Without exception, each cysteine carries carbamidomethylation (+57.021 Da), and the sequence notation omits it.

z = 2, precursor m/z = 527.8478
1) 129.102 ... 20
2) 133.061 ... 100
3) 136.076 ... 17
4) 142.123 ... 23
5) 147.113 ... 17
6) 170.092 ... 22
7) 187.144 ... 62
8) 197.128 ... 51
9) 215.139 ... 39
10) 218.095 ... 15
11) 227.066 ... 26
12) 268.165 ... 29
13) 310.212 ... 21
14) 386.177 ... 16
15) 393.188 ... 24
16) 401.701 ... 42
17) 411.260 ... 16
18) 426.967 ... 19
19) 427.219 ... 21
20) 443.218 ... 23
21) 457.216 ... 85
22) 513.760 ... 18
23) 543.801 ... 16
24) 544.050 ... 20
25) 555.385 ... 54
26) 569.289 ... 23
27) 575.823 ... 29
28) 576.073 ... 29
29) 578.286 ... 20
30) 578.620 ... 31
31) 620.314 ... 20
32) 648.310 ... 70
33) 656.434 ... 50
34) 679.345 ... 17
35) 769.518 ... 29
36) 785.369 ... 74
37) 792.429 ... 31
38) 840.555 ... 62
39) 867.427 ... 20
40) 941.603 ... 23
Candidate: LTAITPIVVK, probability 0.99
Chemical formula: C50H91N11O13 | Theoretical neutral mass: 1053.6798 Da | Error: +1.2 ppm | Intensity explained: 36% | Bond coverage: 6 of 9 | From protein: Tubulin polyglutamylase TTLL4-like isoform X1 (LOC113499469, A0A7E5W516) | Order not shown by the fragments: P6-V9
Assignments:
129.102	y1-H2O
147.113	y1
187.144	a2
197.128	b2-H2O
215.139	b2
268.165	b3-H2O
310.212	int PIV
411.260	int TPIV
555.385	y5
656.434	y6
769.518	y7
840.555	y8
941.603	y9

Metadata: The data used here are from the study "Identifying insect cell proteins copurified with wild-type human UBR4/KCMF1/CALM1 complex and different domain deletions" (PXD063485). Sample origin: Trichoplusia ni. Recorded for this sample: strain: High Five cells; material: purified recombinant human UBR4/KCMF1/CALM1 complex with copurified insect proteins; extract: HisTrap affinity and size-exclusion purification. Protease used: trypsin. Measured on Orbitrap Exploris 480 (HCD).